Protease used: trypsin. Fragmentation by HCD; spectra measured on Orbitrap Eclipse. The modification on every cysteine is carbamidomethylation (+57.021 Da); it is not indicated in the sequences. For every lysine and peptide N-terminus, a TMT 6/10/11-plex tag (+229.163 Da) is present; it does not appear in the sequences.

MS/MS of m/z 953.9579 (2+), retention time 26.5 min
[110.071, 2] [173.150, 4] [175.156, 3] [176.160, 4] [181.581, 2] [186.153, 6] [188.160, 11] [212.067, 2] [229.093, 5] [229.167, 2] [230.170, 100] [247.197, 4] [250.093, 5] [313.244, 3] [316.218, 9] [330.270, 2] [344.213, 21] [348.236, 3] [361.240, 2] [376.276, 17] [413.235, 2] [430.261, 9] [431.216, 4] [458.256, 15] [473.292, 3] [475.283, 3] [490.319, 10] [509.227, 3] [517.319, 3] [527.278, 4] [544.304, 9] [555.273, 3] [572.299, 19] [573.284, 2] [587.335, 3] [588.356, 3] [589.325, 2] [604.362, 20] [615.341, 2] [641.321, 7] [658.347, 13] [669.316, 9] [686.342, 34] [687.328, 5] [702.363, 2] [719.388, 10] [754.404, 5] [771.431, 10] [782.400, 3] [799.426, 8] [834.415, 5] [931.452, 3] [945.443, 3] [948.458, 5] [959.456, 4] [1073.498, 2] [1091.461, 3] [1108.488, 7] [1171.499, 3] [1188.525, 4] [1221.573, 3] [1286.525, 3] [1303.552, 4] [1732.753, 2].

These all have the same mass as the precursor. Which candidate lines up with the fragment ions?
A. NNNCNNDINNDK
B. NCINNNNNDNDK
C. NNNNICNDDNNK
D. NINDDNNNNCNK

Candidate C, NNNNICNDDNNK.

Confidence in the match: confident, 99%
Peak labels: internal NN (229.09); whole tag (230.17); a1+ (316.22); b1+ (344.21); y1+ (376.28); a2+ (430.26); b2+ (458.26); y2-NH3+ (473.29); y2+ (490.32); a3+ (544.30); b3-NH3+ (555.27); b3+ (572.30); y3-NH3+ (587.34); y3+ (604.36); a4+ (658.35); b4-NH3+ (669.32); b4+ (686.34); y4-NH3+ (702.36); y4+ (719.39); a5+ (771.43); b5-NH3+ (782.40); b5+ (799.43); y5+ (834.42); parent-NH3++ (945.44); y6+ (948.46); b6+ (959.46); b7+ (1073.50); y7-NH3+ (1091.46); y7+ (1108.49); b8-NH3+ (1171.50); b8+ (1188.53); y8+ (1221.57); b9-NH3+ (1286.53); b9+ (1303.55)